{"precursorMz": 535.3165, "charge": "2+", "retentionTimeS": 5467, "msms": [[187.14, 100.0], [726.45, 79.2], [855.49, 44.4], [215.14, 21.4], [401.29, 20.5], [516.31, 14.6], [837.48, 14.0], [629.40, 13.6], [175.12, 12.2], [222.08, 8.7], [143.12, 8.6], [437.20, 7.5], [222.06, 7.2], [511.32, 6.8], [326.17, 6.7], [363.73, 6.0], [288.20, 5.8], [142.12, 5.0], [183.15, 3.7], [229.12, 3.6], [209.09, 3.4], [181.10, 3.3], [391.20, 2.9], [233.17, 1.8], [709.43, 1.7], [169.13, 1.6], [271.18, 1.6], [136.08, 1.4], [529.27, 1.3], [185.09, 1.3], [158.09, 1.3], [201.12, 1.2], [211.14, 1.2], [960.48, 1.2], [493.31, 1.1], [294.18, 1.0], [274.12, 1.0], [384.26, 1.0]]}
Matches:
* TIEPLDLLR | very strong
Formula: C48H84N12O15 | Bonds covered: 7 of 8 | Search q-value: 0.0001 | From protein: Ubiquitin carboxyl-terminal hydrolase (KK1_044075, A0A151QXE0) | Position in protein: 2-10 | Organism: Cajanus cajan | Order not fixed by the main ion series: T1-I2
Ion assignments: y1 +R (175.12); y2 +L (288.20); y3 +L (401.29); y4 +D (516.31); y5 +L (629.40); y6 +P (726.45); y6 2+ (363.73); y7 +E (855.49); b2 +TI (215.14); y1-NH3 (158.09); y2-NH3 (271.18); y3-NH3 (384.26); y6-NH3 (709.43); y7-H2O (837.48); b3-H2O (326.17); a2 (187.14); internal PL-CO (183.15); internal LD-CO (201.12); internal PL (211.14); internal LD (229.12)

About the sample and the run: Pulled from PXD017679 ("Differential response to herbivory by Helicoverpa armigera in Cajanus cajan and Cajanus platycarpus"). Source species: Cajanus cajan. Sample details: material: leaf. Digestion enzyme: trypsin. Note that the instrument was Q Exactive HF.